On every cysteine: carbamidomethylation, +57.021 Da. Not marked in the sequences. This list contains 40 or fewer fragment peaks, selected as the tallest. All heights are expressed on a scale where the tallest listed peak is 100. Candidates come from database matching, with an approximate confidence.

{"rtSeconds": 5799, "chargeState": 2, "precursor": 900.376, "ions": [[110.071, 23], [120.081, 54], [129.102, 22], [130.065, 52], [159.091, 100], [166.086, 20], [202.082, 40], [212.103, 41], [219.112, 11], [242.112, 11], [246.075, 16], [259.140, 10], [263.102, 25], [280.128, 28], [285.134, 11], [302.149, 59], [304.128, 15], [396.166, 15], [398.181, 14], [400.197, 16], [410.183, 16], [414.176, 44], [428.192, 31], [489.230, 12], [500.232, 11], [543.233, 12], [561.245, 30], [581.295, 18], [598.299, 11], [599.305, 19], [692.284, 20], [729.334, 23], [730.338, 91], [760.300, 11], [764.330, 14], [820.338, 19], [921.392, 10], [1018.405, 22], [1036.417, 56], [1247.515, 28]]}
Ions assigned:
- 166.086: y1 +F
- 280.128: y2 +N
- 764.330: y6
- 414.176: b3 +EFH
- 561.245: b4 +F
- 692.284: b5 +M
- 820.338: b6 +Q
- 921.392: b7 +T
- 1036.417: b8 +D
- 1247.515: b10 +PN
- 263.102: y2-NH3
- 396.166: b3-H2O
- 543.233: b4-H2O
- 1018.405: b8-H2O
- 202.082: internal SN
- 212.103: internal PN
- 285.134: internal FH
- 398.181: internal PNW
- 110.071: immonium H
- 120.081: immonium F
- 159.091: immonium W
Putative peptide: EFHFMQTDPNWSNF (confidence 0.99)
Modified residues: none
Intensity explained: 58%
Backbone bonds with an ion: 9 of 13
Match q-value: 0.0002
Measured neutral mass: 1798.737 Da
Order taken from the database: E1-H3, P9-N10, W11-S12

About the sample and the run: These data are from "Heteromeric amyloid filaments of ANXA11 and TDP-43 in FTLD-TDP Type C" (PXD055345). The sample comes from Homo sapiens. Sample conditions: material: prefrontal cortex, sarkosyl-insoluble filament extract; clinical group: FTLD-TDP type C; extract: sarkosyl-insoluble, chymotrypsin digest; fraction: 1. Cleavage enzyme: chymotrypsin. Data were collected with HCD fragmentation on Q Exactive Plus.